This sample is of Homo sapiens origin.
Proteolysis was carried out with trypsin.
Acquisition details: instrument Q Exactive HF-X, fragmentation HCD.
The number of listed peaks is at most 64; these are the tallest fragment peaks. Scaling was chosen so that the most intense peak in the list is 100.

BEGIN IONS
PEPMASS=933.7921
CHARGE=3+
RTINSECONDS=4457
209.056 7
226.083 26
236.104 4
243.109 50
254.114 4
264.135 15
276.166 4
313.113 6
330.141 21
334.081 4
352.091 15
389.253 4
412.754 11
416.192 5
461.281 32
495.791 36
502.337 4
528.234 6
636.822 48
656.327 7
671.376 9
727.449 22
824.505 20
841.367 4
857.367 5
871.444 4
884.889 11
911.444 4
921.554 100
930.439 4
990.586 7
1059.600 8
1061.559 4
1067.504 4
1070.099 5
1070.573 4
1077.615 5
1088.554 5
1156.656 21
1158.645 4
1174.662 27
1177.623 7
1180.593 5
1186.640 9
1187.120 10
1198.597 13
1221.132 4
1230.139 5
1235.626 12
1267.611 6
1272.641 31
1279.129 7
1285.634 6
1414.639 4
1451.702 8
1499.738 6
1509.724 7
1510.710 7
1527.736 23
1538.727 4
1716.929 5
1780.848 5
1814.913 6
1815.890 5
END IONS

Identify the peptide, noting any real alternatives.
NQSPTEAEKPASSSLPSS[Phospho]PPPQLLTR - almost certain, 99%

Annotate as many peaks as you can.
{"b_2-NH3": 226.083, "b_2": 243.109, "y_2": 276.166, "b_3-NH3": 313.113, "b_3": 330.141, "int. PSS[Phospho]-H2O": 334.081, "int. PSS[Phospho]": 352.091, "y_3": 389.253, "y_7++": 412.754, "y_8++": 461.281, "y_9-H3PO4++": 495.791, "y_4": 502.337, "int. PTEAE": 528.234, "y_11++": 636.822, "int. PTEAEK": 656.327, "y_6": 727.449, "y_7": 824.505, "b_8": 857.367, "y_8": 921.554, "y_9-H3PO4": 990.586, "y_10-H3PO4": 1077.615, "y_9": 1088.554, "y_11-H3PO4": 1174.662, "y_23-H3PO4++": 1186.640, "y_24-H3PO4++": 1230.139, "y_23++": 1235.626, "y_11": 1272.641, "y_24++": 1279.129, "b_14": 1414.639, "a_15": 1499.738, "b_15-H2O": 1509.724, "b_15-NH3": 1510.710, "b_15": 1527.736, "y_17-H3PO4": 1716.929, "b_18-H3PO4": 1780.848, "y_17": 1814.913}